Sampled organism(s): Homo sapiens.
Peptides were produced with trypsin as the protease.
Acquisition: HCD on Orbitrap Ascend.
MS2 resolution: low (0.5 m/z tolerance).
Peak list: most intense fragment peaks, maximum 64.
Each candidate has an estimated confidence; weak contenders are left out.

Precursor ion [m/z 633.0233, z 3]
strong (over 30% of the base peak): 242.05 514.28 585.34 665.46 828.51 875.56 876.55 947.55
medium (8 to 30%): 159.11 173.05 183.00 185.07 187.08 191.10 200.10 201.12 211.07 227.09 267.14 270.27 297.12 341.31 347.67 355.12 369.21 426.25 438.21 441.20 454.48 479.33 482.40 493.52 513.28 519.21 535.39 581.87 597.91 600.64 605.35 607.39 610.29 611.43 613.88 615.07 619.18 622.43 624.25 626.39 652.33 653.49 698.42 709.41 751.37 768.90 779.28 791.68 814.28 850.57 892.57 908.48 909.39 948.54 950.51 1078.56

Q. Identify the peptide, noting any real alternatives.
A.
  LQVVLEHMPVGPDAILR[Label:13C(6)15N(4)]	near certain, 99%

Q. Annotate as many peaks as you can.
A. y1 (185.07), b2 (242.05), y6++ (347.67), y8++ (426.25), y4 (482.40), y7 (751.37), y15++ (828.51), y8 (850.57), y16++ (892.57), y9 (947.55), y9 M+1 (948.54), b8 (950.51), y10 (1078.56)

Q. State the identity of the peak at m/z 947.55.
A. m/z 947.55: y9, the last 9 residues (PVGPDAILR), charge 1+.

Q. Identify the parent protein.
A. Large proline-rich protein BAG6 (BAG6, P46379), residues 922 to 938.

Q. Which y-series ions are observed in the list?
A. y1, y4, y6, y7, y8, y9, y10, y15 and y16.